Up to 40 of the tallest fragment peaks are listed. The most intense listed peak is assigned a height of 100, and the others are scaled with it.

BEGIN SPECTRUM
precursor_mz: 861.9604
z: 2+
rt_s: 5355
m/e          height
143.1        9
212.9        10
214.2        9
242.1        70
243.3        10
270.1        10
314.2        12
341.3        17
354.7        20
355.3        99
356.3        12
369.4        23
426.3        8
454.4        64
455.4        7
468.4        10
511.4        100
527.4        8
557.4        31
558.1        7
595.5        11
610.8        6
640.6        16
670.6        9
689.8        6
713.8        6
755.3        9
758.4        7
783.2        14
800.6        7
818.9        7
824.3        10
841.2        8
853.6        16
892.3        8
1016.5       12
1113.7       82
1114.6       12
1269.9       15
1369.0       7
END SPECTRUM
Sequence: (+43.01)-VVLVGVPGAFTPAC(+57.02)HR 0.90
Mass error: +1.6 ppm | Matched intensity: 68% | Cleavages seen: 8 of 15 | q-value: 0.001
Peak identities:
- b5, 511.4
- b3, 355.3
- y10, 1113.7
- b2, 242.1
- b4, 454.4
- y10^2+, 557.4
- y5, 640.6
- y12, 1269.9
- y10 13C, 1114.6
- y9, 1016.5
- b3 13C, 356.3
- a2, 214.2
- b1, 143.1
- a4, 426.3
- b6, 610.8

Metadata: Sampled organism(s): Methylorubrum extorquens PA1. Experimental condition: strain: PA1; material: bacterial cells. Proteolytic enzyme: trypsin. The instrument in this experiment was Orbitrap Fusion; ions were fragmented by HCD. MS2 resolution: low (0.5 m/z tolerance).